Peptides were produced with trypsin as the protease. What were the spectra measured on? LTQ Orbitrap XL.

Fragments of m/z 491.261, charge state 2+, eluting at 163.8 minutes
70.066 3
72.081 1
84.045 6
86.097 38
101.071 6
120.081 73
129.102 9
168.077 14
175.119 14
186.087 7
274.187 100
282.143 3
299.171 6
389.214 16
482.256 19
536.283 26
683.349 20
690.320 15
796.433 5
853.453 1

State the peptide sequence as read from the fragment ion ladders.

Neutral precursor mass: 980.507 Da, from m/z 491.261 at charge 2+.

y-ion ladder, read starting at the C-terminus, from H2O plus a proton (19.018):
y1 175.119: +156.101 = R
y2 274.187: +99.068 = V
y3 389.214: +115.027 = D
y4 536.283: +147.069 = F
y5 683.349: +147.066 = F
y6 796.433: +113.084 = L/I
y7 853.453: +57.020 = G
From the end of the y ladder to the whole peptide (MH+): 128.06 = Q

b series, read from the N-terminus, beginning at a proton (1.007):
b2 186.087: +185.080 = a gap (could be A + N, or G + Q, in either order)
b3 299.171: +113.084 = L/I

Match: QGLFFDVR, calculated mass 980.508 Da. The ladders do not distinguish L from I.

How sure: confident, 99%
Marked peaks: 175.12: y1, 274.19: y2, 389.21: y3, 536.28: y4, 683.35: y5, 796.43: y6, 853.45: y7, 186.09: b2, 299.17: b3, 168.08: b2-H2O, 282.14: b3-NH3, 690.32: b6-H2O, 101.07: a1, 482.26: parent-H2O^2, 72.08: immonium V, 84.05: immonium Q-NH3, 86.10: immonium L/I, 120.08: immonium F